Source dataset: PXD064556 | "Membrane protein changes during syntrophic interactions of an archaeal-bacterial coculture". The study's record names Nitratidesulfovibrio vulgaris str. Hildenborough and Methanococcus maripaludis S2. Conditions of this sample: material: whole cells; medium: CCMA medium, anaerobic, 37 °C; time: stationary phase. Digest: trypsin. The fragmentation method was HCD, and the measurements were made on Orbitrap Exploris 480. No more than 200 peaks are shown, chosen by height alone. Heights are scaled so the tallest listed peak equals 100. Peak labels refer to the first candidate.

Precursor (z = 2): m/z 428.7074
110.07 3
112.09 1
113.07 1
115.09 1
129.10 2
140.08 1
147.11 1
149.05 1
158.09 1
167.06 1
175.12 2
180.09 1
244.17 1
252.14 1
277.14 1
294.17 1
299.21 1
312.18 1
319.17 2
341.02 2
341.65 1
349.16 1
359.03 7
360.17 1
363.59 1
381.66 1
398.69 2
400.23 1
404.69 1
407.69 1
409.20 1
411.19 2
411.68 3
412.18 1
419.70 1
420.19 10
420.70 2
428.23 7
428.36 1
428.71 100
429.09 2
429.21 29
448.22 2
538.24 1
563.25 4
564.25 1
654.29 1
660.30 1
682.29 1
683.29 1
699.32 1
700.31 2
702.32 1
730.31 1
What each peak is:
428.71 → p²⁺
429.21 → p²⁺ isotope
420.19 → p-NH3²⁺
563.25 → y(5)
110.07 → imm H
448.22 → y(4)
175.12 → y(1)
420.70 → p-NH3²⁺ isotope
319.17 → y(3)
419.70 → p-H2O²⁺
409.20 → b(3)
538.24 → b(4)
360.17 → y(6)²⁺
682.29 → b(6)
702.32 → y(6)-NH3
277.14 → b(2)-NH3
112.09 → imm R-NH3
294.17 → b(2)
158.09 → y(1)-NH3
564.25 → y(5) isotope
654.29 → a(6)
341.65 → b(6)²⁺
Putative peptide: HRDESGR
Match probability: 0.99
Close rivals: none
Monoisotopic mass: 855.3947 Da
Intensity explained: 80%
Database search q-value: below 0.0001
Source protein: Transferase (DVU_0348, Q72F66)
Residues: 376-382
Observed mass: 855.400 Da
Order not shown by the fragments: S5-G6